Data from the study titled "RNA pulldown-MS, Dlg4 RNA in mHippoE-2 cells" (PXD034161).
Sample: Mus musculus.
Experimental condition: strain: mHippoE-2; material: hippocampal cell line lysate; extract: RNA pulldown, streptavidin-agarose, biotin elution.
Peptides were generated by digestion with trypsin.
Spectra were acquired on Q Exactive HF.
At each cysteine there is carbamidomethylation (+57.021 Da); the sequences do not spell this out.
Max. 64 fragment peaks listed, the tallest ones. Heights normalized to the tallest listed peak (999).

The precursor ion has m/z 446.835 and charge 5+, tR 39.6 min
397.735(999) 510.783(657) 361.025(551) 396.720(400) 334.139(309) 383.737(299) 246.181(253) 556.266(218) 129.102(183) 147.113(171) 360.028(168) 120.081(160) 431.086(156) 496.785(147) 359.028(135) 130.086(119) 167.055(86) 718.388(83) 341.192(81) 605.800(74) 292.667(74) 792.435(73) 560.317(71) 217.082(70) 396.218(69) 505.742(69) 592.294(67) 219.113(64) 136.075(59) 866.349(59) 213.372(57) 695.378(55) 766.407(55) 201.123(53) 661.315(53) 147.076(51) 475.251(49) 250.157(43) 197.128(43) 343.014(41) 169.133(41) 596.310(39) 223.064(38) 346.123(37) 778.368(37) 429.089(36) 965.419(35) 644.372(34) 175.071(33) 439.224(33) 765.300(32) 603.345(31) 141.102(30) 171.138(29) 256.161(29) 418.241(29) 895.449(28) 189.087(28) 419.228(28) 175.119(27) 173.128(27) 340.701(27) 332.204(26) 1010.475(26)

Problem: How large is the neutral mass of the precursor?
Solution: It comes to 2229.139 Da, via (m/z − 1.00728) × 5.

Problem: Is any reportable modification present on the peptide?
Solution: Modifications to report: none.

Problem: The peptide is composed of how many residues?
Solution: It contains 19 residues.

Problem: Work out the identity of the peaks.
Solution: 147.11 -> y1+ | 246.18 -> y2+ | 475.25 -> y4+ | 603.35 -> y5+ | 766.41 -> y6+ | 895.45 -> y7+ | 1010.48 -> y8+ | 505.74 -> y8++ | 556.27 -> y9++ | 605.80 -> y10++ | 341.19 -> b3+ | 292.67 -> b5++ | 397.74 -> b7++ | 510.78 -> b9++ | 560.32 -> b10++ | 129.10 -> y1-H2O+ | 130.09 -> y1-NH3+ | 439.22 -> y7-H2O++ | 661.32 -> y11-H2O++ | 173.13 -> int VT-CO | 189.09 -> int TD-CO | 201.12 -> int VT | 217.08 -> int TD | 346.12 -> int TDE | 136.08 -> Imm-Y

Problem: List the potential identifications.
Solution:
* RSPSRPLPEVTDEYKNDVK [almost certain]

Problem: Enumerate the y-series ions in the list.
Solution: y1, y2, y4, y5, y6, y7, y8, y9 and y10.

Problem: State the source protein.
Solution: Lupus La protein homolog (Ssb, P32067), residues 91 to 109.

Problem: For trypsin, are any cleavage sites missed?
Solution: Yes: after R1 and K15 (2 in all).

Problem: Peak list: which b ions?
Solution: b3, b5, b7, b9 and b10.